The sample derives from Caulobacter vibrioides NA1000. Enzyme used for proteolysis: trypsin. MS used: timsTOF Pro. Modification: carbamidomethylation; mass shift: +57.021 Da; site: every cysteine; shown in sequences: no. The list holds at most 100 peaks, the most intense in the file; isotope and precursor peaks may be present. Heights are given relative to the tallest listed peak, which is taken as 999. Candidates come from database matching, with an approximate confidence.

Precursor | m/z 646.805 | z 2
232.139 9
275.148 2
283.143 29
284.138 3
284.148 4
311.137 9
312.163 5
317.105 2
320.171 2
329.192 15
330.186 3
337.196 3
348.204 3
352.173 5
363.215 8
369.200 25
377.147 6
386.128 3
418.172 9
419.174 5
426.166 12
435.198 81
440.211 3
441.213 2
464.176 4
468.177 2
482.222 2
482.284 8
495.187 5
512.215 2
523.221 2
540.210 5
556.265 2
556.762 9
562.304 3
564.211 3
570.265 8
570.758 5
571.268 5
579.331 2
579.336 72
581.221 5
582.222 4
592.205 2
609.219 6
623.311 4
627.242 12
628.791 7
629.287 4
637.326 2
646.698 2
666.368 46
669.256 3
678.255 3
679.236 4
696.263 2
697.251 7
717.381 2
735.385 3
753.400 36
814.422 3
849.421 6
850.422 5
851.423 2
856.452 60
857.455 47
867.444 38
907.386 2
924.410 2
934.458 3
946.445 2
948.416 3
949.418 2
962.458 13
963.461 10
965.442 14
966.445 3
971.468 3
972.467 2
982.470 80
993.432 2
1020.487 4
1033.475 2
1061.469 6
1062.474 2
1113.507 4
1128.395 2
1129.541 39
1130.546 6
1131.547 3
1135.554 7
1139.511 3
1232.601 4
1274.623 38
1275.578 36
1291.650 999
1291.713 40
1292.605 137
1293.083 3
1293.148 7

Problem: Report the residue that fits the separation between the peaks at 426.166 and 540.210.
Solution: Gap 114.044: asparagine (N), residue mass 114.043.

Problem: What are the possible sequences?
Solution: YFDNSSPIHGR (0.99)

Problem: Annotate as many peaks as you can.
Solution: 232.139 y2, 369.200 y3, 482.284 y4, 579.336 y5, 666.368 y6, 753.400 y7, 867.444 y8, 982.470 y9, 1129.541 y10, 311.137 b2, 426.166 b3, 540.210 b4, 627.242 b5, 924.410 b8, 1061.469 b9, 352.173 y3-NH3, 562.304 y5-NH3, 735.385 y7-H2O, 965.442 y9-NH3, 556.265 y10-H2O++, 556.762 y10-NH3++, 696.263 b6-H2O, 697.251 b6-NH3, 907.386 b8-NH3, 283.143 a2, 512.215 a4, 1033.475 a9, 1292.605 precursor, 348.204 internal-PIH, 377.147 internal-FDN, 464.176 internal-FDNS, 284.148 a2 M+1, 966.445 y9-NH3 M+1, 1062.474 b9 M+1, 1130.546 y10 M+1, 1131.547 y10 M+2
Likely co-fragmented peptide: RYDPLTSEGPR [z=2] - 320.171 b2, 329.192 y3, 435.198 b3, 856.452 y8, 962.458 b8